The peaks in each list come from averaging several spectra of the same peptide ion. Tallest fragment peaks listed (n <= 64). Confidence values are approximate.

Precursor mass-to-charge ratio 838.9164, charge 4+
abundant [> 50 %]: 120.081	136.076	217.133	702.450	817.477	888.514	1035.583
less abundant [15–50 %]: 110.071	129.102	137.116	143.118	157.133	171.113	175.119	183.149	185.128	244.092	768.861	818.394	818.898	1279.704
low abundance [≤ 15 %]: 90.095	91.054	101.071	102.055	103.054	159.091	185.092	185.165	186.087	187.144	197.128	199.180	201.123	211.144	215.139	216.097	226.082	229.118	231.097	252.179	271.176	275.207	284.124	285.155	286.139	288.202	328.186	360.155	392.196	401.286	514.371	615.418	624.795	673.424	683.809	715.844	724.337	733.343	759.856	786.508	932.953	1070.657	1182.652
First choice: GINES[GG]DMVLMPDASTAVIDPFFADSTLIIR
Confidence: fairly confident
Lower-ranked matches: n/a
Share of listed intensity explained: 55% | Bonds covered: 13 of 29 | Protein match: Glutamine synthetase (glnA, P0A9C5) | Protein's organism: Escherichia coli | Order not shown by the fragments: G1-I2, E4-D19
Fragment annotation:
Imm-E 102.055
Imm-F 120.081
a2 143.118
b2 171.113
y1 175.119
internal-TL-CO 187.144
internal-TL-H2O 197.128
internal-ID-CO 201.123
internal-TL 215.139
internal-NE-CO 216.097
internal-NE-H2O 226.082
internal-ID 229.118
internal-NE 244.092
y2-NH3 271.176
internal-PDA 284.124
b3 285.155
y2 288.202
internal-VID 328.186
internal-DPF 360.155
internal-PFF 392.196
y3 401.286
y4 514.371
y5 615.418
y6 702.450
y7 817.477
y8 888.514
y9 1035.583
y10 1182.652
y11 1279.704

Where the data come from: Sample from Escherichia coli. Acquired with HCD fragmentation.